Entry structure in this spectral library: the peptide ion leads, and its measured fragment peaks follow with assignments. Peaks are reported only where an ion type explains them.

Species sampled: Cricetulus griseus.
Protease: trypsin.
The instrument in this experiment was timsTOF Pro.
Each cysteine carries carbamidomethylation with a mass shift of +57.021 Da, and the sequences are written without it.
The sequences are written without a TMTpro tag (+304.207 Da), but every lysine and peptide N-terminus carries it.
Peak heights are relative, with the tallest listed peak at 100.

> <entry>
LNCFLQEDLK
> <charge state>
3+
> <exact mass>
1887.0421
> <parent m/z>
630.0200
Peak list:
120.08 : 100 imm(F) | 305.21 : 9 cleaved tag | 390.30 : 5 a1 | 418.30 : 22 b1
451.32 : 38 y1 | 504.35 : 4 a2 | 532.34 : 39 b2 | 564.40 : 18 y2
664.37 : 29 a3 | 679.43 : 30 y3 | 692.37 : 79 b3 | 790.45 : 9 y4-H2O
808.47 : 30 y4 | 811.44 : 19 a4 | 839.44 : 52 b4 | 936.53 : 9 y5
//
Estimated probability: 0.99